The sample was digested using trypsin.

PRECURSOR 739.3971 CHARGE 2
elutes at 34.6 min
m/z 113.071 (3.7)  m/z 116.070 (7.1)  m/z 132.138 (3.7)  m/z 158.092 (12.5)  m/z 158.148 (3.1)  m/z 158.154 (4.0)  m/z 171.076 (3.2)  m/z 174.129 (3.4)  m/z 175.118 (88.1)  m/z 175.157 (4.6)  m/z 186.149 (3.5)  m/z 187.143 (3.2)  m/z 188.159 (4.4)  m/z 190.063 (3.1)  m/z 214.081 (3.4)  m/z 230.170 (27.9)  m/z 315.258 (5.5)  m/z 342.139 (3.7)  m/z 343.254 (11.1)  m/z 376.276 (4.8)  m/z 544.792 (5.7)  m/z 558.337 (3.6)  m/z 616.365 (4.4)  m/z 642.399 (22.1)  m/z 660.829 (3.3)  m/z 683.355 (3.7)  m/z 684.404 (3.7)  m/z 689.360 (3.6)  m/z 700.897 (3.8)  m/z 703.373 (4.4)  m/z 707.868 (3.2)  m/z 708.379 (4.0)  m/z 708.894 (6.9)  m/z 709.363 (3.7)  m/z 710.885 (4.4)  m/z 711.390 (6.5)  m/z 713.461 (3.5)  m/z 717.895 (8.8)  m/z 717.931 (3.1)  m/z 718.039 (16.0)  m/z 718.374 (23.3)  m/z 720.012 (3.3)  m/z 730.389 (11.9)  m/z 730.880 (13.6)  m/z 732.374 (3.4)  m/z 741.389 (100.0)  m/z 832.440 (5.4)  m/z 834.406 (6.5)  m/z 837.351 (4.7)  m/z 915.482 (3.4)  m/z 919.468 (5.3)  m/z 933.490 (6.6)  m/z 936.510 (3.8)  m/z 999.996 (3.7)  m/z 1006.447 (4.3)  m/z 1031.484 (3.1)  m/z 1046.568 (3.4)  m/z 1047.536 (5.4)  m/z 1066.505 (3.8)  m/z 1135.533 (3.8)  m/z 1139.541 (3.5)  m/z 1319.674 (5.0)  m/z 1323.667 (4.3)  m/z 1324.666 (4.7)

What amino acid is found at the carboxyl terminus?
The residue is arginine (R).

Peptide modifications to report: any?
Yes. Mods: a TMT 6/10/11-plex tag on the N-terminus.

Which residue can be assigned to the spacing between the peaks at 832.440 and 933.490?
gap=101.050; residue=threonine (T); residue mass=101.048

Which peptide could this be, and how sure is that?
[+229.1629]-LATEMGTLQER
Certainty: 99%

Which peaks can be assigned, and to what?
{"158.092": "y1-NH3", "175.118": "y1", "230.170": "intact tag", "315.258": "a1", "343.254": "b1", "703.373": "y6", "730.389": "precursor-H2O^2", "730.880": "precursor-NH3^2", "832.440": "b6", "834.406": "y7", "915.482": "b7-H2O", "933.490": "b7", "1046.568": "b8", "1135.533": "y10"}

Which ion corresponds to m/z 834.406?
The ion y7 gives the peak at m/z 834.406; it corresponds to the last 7 residues (MGTLQER), charge 1+.

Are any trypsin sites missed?
Zero missed sites.